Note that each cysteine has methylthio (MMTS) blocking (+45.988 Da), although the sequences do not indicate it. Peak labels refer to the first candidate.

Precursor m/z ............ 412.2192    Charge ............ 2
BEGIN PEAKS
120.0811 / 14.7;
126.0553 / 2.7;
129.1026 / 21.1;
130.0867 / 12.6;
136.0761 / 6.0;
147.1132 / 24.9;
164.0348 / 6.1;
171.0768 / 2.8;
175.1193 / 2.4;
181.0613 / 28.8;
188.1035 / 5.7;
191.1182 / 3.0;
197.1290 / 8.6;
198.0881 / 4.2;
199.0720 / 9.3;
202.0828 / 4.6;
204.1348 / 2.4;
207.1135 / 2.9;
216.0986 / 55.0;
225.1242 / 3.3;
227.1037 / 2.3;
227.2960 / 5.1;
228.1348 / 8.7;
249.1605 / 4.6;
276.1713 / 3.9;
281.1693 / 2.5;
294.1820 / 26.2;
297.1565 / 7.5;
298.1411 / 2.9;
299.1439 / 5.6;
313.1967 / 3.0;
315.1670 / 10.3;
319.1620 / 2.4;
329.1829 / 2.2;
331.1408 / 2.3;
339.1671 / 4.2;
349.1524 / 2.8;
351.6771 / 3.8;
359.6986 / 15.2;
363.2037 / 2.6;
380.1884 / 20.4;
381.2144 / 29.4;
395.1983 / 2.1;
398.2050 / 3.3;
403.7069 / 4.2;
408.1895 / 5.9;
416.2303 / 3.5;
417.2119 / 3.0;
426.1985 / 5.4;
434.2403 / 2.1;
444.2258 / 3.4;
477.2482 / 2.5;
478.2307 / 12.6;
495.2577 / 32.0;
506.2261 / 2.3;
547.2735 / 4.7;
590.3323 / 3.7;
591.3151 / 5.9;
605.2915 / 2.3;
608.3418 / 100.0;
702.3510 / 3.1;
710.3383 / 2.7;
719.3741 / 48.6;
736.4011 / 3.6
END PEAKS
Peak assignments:
147.11	y1 +K
294.18	y2 +F
381.21	y3 +S
495.26	y4 +N
608.34	y5 +L
736.40	y6 +Q
216.10	b2 +SQ
329.18	b3 +L
129.10	y1-H2O
130.09	y1-NH3
276.17	y2-H2O
363.20	y3-H2O
477.25	y4-H2O
478.23	y4-NH3
590.33	y5-H2O
591.32	y5-NH3
719.37	y6-NH3
359.70	y6-H2O 2+
198.09	b2-H2O
199.07	b2-NH3
426.20	b4-NH3
188.10	a2
403.71	parent-NH3 2+
202.08	int. NS
228.13	int. LN
297.16	int. LNS-H2O
315.17	int. LNS
331.14	int. NSF-H2O
349.15	int. NSF
120.08	Imm-F
ID: SQLNSFK
ID confidence: 99%
Modified residues: none | Chemical formula: C36H58N10O12 | Calculated mass: 822.4236 Da | Intensity explained: 75% | Cleavages seen: 6 of 6 | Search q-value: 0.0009 | Precursor neutral mass: 822.424 Da

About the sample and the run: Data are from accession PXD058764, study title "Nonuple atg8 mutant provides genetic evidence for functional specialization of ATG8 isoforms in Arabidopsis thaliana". Material from Arabidopsis thaliana was analysed. Recorded for this sample: strain: Col-0; material: seedlings, 7-day-old; extract: streptavidin pull-down of biotinylated proteins, on-bead trypsin digest. The proteins underwent trypsin digestion. Mass spectrometer Orbitrap Exploris 480, fragmentation HCD.